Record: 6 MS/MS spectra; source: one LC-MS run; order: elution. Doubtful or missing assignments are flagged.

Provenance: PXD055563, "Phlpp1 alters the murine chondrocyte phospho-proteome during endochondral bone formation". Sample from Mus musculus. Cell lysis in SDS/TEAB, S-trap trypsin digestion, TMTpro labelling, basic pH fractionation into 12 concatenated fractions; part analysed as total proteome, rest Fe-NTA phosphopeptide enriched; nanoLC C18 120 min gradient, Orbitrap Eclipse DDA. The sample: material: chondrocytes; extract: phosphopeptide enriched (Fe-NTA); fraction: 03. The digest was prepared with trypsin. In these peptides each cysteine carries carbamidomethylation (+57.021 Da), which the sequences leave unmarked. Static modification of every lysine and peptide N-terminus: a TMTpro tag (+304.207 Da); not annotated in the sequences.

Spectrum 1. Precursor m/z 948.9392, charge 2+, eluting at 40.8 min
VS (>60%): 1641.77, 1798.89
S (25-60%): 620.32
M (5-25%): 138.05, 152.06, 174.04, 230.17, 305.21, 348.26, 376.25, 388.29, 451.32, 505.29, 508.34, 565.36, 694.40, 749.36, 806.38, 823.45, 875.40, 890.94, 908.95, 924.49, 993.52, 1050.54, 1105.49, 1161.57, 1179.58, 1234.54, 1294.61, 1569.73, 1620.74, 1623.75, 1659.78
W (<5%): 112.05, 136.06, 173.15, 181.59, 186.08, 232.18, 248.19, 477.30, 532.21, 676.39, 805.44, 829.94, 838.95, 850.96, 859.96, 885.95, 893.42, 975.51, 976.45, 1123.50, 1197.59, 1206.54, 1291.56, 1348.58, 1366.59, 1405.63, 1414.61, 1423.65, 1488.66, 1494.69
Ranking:
#1 AEDEGS(+79.97)TEEGGK (80%)
#2 AEDEGST(+79.97)EEGGK (15%)
Localization is not certain.
From protein: Transcription elongation factor A protein-like 5 (Tceal5, Q8CCT4)
Residues: 18-29
Marked peaks, assuming the first:
- y1 +K, 451.32
- y2 +G, 508.34
- y3 +G, 565.36
- y4 +E, 694.40
- y5 +E, 823.45
- y6 +T, 924.49
- b1 +A, 376.25
- b2 +E, 505.29
- b3 +D, 620.32
- b4 +E, 749.36
- b5 +G, 806.38
- y4-H2O, 676.39
- y5-H2O, 805.44
- y7-H3PO4, 993.52
- y8-H3PO4, 1050.54
- y9-H3PO4, 1179.58
- y10-H3PO4, 1294.61
- y11-H3PO4, 1423.65
- b6-H3PO4, 875.40
- b7-H3PO4, 976.45
- b8-H3PO4, 1105.49
- b9-H3PO4, 1234.54
- b10-H3PO4, 1291.56
- b11-H3PO4, 1348.58
- a1, 348.26
- a2, 477.30
- whole tag, 305.21

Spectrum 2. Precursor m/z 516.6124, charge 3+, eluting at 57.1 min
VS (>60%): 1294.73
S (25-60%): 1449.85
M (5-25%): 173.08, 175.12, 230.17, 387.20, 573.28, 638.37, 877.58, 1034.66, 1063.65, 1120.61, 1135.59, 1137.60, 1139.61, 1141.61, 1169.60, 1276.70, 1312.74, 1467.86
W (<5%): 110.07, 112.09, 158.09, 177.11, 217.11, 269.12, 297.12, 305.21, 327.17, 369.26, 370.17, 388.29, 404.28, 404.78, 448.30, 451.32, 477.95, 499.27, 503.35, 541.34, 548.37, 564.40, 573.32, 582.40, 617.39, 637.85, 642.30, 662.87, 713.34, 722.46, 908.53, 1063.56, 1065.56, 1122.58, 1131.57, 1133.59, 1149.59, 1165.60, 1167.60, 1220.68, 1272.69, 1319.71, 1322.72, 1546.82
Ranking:
#1 KAS(+79.97)WPDR (99%)
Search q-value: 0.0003
From protein: HAUS augmin-like complex subunit 8 (Haus8, Q99L00)
Residues: 109-115
Order not shown by the fragments: P5-D6
Marked peaks:
- y1 +R, 175.12
- y3 +PD, 387.20
- y4 +W, 573.28
- b1++ +K, 369.26
- b2++ +A, 404.78
- y1-NH3, 158.09
- y3-NH3, 370.17
- y5-H3PO4, 642.30
- y6-H3PO4, 713.34
- b3-H3PO4, 877.58
- b4-H3PO4, 1063.65
- b6-H3PO4++, 638.37
- immonium R-NH3, 112.09
- whole tag, 305.21

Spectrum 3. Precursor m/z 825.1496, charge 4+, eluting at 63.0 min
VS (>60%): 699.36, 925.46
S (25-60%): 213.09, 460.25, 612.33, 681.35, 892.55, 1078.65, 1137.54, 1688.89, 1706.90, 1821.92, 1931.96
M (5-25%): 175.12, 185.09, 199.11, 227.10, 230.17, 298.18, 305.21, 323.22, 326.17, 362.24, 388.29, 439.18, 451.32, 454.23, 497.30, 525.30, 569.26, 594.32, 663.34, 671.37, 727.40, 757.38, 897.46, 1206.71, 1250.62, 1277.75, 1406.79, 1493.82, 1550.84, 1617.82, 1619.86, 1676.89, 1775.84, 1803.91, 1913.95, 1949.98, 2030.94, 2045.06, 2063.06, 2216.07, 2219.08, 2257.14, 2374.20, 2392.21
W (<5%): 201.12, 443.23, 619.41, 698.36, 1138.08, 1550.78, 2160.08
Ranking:
#1 GYSSPEPDIQDSS(+79.97)GSEAQSVKPSTR (90%)
#2 GYSSPEPDIQDS(+79.97)SGSEAQSVKPSTR (10%)
Localization is not certain.
From protein: Oxysterol-binding protein-related protein 8 (Osbpl8, B9EJ86)
Residues: 796-820
Order not shown by the fragments: P5-E6, P7-D8, Q10-S13, S19-V20, P22-T24
Marked peaks, assuming the first:
- y1 +R, 175.12
- y4 +PST, 460.25
- y5 +K, 892.55
- y7 +SV, 1078.65
- y8 +Q, 1206.71
- y9 +A, 1277.75
- y10 +E, 1406.79
- y11 +S, 1493.82
- y12 +G, 1550.84
- b1 +G, 362.24
- b2 +Y, 525.30
- b3 +S, 612.33
- b4 +S, 699.36
- b6 +PE, 925.46
- b8 +PD, 1137.54
- b9 +I, 1250.62
- y4-NH3, 443.23
- y13-H3PO4, 1619.86
- y14-H3PO4, 1706.90
- y15-H3PO4, 1821.92
- y16-H3PO4, 1949.98
- y16-NH3, 2030.94
- y17-H3PO4, 2063.06
- y19-H3PO4++, 1138.08
- b3-H2O, 594.32
- b4-H2O, 681.35
- a2, 497.30
- a4, 671.37
- a6, 897.46
- internal-SP, 185.09
- internal-PE-CO, 199.11
- internal-PD, 213.09
- internal-PE, 227.10
- internal-PDI, 326.17
- internal-PEPD, 439.18
- internal-PDIQ, 454.23
- internal-PDIQD, 569.26
- internal-SVK, 619.41
- whole tag, 305.21

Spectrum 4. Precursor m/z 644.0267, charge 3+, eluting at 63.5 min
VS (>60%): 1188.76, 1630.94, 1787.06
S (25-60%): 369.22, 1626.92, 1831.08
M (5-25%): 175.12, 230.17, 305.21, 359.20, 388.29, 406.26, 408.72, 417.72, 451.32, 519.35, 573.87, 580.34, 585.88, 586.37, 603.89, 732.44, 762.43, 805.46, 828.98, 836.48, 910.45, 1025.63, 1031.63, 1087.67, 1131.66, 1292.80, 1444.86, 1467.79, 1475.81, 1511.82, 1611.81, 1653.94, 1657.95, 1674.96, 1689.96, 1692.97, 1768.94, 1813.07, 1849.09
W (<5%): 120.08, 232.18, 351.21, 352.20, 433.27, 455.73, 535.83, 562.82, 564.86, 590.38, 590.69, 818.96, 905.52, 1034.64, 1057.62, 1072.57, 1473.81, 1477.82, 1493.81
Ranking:
#1 TLAGDVKTS(+79.97)PPR (95%)
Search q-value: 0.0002
From protein: AKT-interacting protein (Aktip, Q64362)
Residues: 22-33
Order not shown by the fragments: G4-D5, V6-S9
Marked peaks:
- y1 +R, 175.12
- y3 +PP, 369.22
- b1 +T, 406.26
- b2 +L, 519.35
- b3 +A, 590.38
- b5 +GD, 762.43
- y3-H2O, 351.21
- y3-NH3, 352.20
- y7-H3PO4++, 535.83
- b9-H3PO4++, 732.44
- whole tag, 305.21

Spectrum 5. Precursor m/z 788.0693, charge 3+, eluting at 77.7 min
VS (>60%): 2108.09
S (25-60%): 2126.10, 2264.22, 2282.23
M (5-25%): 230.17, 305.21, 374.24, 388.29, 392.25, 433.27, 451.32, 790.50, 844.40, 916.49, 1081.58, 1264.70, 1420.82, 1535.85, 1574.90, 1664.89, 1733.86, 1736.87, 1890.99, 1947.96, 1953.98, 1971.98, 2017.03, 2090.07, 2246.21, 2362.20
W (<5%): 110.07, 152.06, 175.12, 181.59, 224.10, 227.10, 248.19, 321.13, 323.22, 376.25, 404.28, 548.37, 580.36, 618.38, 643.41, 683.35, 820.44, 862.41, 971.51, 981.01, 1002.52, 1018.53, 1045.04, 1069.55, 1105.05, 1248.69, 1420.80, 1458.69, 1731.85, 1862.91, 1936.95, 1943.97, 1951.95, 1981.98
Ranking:
#1 S(+79.97)PEEDQQAFRPLEK (90%)
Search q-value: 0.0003
From protein: Nestin (Nes, Q6P5H2)
Residues: 688-701
Order not shown by the fragments: P2-E3, Q6-R10, P11-L12
Marked peaks:
- y1 +K, 451.32
- y2 +E, 580.36
- y4 +PL, 790.50
- y9, 1420.82
- y10 +D, 1535.85
- y11 +E, 1664.89
- y13 +PE, 1890.99
- b5-H3PO4, 844.40
- p, 2362.20
- whole tag, 305.21

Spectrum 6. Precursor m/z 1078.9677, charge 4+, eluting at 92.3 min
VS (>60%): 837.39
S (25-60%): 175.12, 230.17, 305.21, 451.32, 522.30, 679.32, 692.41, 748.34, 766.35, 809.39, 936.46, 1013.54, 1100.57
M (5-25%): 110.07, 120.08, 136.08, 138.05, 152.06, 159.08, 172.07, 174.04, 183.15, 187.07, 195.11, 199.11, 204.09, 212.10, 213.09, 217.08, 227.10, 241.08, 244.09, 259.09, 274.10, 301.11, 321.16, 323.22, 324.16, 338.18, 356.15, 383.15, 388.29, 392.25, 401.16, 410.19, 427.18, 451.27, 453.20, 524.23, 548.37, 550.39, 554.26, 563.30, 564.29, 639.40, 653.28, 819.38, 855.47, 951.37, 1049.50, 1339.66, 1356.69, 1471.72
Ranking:
#1 SGDDSAVNGEVDVPPEEAES(+79.97)GGDEDDQQSGTYGIALYR (90%)
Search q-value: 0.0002
From protein: Dynamin-binding protein (Dnmbp, Q6TXD4)
Residues: 217-254
Order not shown by the fragments: G2-D3, N8-D25, G30-T31, G33-I34
Marked peaks:
- y1 +R, 175.12
- y2 +Y, 338.18
- y3 +L, 451.27
- y4 +A, 522.30
- y6 +GI, 692.41
- y7 +Y, 855.47
- y9 +GT, 1013.54
- y10 +S, 1100.57
- y12 +QQ, 1356.69
- y13 +D, 1471.72
- b1 +S, 392.25
- b3 +GD, 564.29
- b4 +D, 679.32
- b5 +S, 766.35
- b6 +A, 837.39
- b7 +V, 936.46
- y2-NH3, 321.16
- y12-NH3, 1339.66
- b5-H2O, 748.34
- b6-H2O, 819.38
- a6, 809.39
- internal-SA, 159.08
- internal-NG, 172.07
- internal-GE, 187.07
- internal-PP, 195.11
- internal-PE-CO, 199.11
- internal-PE, 227.10
- internal-EE-H2O, 241.08
- internal-DQ, 244.09
- internal-EE, 259.09
- internal-DSA, 274.10
- internal-NGE, 301.11
- internal-PPE, 324.16
- internal-PEE, 356.15
- internal-GEVD, 401.16
- internal-PEEA, 427.18
- internal-PPEE, 453.20
- internal-PPEEA, 524.23
- internal-PPEEAE, 653.28
- immonium Y, 136.08
- whole tag, 305.21